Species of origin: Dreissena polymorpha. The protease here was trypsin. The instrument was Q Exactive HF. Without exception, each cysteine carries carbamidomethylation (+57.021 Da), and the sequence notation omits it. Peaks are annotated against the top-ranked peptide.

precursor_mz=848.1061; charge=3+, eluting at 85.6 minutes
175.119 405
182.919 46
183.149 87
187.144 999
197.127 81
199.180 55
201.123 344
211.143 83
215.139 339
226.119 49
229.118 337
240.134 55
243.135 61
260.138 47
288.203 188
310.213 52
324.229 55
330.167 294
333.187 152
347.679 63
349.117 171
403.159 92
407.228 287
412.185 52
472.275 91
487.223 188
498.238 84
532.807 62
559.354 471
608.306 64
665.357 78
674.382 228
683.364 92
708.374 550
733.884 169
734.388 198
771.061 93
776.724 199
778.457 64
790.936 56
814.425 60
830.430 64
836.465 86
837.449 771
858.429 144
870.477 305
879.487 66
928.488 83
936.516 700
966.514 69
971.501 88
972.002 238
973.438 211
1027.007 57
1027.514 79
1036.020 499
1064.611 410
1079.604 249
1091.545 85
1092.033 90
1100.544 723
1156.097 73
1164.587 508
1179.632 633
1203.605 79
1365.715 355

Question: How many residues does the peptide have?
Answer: A total of 21 residues.

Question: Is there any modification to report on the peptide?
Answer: No.

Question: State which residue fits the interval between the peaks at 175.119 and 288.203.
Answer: The residue matching the gap of 113.084 is leucine or isoleucine (L/I), residue mass 113.084.

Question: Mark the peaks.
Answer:
m/z 175.12: y1
m/z 288.20: y2
m/z 665.36: y5
m/z 333.19: y5++
m/z 778.46: y6
m/z 879.49: y7
m/z 966.51: y8
m/z 1079.60: y9
m/z 870.48: y14++
m/z 971.50: y16++
m/z 1036.02: y17++
m/z 1100.54: y18++
m/z 1164.59: y19++
m/z 776.72: y19+++
m/z 814.43: y20+++
m/z 215.14: b2
m/z 472.28: b4
m/z 1027.01: y17-H2O++
m/z 1027.51: y17-NH3++
m/z 1091.55: y18-H2O++
m/z 1092.03: y18-NH3++
m/z 197.13: b2-H2O
m/z 187.14: a2

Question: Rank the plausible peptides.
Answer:
1. TLKEESDIFREDISTLFTELR	near certain